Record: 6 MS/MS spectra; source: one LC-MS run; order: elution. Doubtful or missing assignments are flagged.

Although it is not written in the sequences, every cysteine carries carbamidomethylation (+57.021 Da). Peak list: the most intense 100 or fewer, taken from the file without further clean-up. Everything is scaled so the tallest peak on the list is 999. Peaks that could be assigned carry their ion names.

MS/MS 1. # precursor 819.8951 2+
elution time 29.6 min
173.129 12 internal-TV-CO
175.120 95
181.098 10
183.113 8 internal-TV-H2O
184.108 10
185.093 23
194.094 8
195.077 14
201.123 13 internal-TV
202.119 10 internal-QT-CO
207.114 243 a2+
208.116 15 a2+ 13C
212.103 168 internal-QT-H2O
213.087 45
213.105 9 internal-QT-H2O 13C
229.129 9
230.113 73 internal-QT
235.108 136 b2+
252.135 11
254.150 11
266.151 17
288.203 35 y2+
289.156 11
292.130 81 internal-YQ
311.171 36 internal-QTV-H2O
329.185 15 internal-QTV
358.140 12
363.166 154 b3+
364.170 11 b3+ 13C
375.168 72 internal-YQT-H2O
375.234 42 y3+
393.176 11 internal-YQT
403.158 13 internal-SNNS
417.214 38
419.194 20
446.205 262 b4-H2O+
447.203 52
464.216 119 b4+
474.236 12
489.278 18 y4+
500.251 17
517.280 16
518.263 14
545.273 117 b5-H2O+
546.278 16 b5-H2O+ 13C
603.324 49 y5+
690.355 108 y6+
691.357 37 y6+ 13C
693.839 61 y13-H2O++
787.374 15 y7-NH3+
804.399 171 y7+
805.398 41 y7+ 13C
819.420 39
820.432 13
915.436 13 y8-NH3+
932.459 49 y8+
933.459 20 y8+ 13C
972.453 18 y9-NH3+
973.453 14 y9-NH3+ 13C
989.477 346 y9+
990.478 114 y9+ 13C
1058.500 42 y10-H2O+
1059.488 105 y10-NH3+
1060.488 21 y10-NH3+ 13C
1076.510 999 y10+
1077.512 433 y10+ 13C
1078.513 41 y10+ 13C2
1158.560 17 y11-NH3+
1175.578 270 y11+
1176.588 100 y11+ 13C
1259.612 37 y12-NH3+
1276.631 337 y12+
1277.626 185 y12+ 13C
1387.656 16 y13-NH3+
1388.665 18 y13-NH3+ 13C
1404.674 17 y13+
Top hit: AYQTVSGQNSNNSVR(+14.02) [toss-up]

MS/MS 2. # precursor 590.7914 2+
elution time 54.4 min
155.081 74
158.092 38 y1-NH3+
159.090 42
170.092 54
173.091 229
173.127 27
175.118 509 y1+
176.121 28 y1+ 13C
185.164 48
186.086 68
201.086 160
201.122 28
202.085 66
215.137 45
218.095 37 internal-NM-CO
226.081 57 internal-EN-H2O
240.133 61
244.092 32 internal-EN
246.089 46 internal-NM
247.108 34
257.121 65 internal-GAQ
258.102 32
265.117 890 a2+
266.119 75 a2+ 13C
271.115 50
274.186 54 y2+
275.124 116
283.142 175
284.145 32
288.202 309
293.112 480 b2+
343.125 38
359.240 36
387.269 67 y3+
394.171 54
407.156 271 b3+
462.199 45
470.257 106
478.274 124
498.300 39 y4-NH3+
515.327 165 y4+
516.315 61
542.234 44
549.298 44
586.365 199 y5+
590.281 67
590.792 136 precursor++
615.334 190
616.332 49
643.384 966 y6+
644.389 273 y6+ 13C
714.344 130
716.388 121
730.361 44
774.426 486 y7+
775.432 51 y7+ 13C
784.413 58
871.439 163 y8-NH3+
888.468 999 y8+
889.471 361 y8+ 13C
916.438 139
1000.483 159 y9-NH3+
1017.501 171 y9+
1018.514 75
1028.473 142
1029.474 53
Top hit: YENMGAQLVR [near certain]

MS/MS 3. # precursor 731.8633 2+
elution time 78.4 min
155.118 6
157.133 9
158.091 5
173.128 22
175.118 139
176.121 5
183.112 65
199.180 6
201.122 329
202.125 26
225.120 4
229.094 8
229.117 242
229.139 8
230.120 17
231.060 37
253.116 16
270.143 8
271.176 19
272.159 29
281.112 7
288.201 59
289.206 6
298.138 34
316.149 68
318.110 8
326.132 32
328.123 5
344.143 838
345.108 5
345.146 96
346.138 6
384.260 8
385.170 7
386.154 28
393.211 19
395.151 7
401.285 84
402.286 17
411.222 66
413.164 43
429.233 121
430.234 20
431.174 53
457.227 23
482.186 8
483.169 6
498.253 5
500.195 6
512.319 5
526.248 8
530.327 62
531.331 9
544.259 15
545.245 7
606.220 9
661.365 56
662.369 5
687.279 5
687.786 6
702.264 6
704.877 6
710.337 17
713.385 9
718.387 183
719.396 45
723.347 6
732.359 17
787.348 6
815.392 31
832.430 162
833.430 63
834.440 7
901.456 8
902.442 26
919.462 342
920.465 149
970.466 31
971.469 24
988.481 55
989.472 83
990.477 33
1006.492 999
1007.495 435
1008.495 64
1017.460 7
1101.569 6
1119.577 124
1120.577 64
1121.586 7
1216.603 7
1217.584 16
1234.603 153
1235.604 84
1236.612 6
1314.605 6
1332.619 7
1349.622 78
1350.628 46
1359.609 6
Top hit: no confident match

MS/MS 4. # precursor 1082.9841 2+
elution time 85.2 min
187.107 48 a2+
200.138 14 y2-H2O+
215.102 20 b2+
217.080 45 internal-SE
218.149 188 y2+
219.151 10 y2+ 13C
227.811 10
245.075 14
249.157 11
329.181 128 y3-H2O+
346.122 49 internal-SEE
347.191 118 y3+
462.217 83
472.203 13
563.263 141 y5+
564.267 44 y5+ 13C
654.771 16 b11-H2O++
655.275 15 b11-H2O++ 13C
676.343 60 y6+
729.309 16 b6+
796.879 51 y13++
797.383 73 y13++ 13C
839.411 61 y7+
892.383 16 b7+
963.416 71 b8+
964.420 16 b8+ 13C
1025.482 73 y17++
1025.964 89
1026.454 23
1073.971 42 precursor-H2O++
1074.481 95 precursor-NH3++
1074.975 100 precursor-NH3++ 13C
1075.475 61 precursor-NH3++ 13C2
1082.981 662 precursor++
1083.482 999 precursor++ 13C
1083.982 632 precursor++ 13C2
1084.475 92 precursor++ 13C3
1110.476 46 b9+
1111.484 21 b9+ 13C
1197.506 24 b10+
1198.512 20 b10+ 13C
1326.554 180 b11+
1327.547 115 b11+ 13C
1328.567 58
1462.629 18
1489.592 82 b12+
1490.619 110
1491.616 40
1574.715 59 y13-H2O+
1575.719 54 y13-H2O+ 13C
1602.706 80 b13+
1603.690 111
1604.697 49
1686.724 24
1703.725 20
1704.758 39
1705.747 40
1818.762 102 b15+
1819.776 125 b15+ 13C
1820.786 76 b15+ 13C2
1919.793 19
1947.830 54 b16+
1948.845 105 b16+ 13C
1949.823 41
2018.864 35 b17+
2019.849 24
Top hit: N(+0.98)VENDRYAFSEYISEEAK [very likely]

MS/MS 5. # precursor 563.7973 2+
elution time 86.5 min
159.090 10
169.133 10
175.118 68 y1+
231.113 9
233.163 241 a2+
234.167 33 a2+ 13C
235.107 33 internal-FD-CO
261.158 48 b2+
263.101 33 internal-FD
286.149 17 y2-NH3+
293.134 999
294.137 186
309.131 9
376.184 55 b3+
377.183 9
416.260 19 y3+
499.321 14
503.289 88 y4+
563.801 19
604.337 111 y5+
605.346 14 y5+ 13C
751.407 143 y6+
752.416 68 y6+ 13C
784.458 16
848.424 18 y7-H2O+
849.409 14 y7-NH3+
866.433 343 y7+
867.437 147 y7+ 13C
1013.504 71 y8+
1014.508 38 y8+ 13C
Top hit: LFDFTSIQR [near certain]

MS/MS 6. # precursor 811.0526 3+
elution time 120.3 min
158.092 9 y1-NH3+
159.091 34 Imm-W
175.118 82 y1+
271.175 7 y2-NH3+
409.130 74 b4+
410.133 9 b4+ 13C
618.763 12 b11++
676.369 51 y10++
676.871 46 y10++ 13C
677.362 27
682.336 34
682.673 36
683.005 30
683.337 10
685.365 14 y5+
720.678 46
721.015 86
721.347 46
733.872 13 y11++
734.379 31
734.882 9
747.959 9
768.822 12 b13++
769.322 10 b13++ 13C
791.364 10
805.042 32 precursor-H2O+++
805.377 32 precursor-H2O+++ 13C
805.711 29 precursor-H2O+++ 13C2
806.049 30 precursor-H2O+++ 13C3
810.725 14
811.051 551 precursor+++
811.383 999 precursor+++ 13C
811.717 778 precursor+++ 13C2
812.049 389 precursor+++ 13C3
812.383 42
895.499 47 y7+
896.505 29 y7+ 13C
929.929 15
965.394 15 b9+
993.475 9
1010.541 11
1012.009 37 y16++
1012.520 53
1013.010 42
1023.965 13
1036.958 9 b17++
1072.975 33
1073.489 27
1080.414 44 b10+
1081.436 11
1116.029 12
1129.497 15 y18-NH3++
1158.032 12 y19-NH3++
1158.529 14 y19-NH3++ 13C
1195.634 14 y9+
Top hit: VGDDGLWAEDRWNPLYYAIR with a sodium ion in place of a proton (+21.982 Da) (unlocalised) [toss-up]

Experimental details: Biological source: Nitrospira marina Nb-295. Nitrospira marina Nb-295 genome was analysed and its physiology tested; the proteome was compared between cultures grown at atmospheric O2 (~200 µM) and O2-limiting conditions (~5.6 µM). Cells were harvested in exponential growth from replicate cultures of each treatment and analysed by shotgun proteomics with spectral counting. Sample details: strain: Nb-295; material: cells. Enzyme used for proteolysis: trypsin. The spectra were recorded on Q Exactive.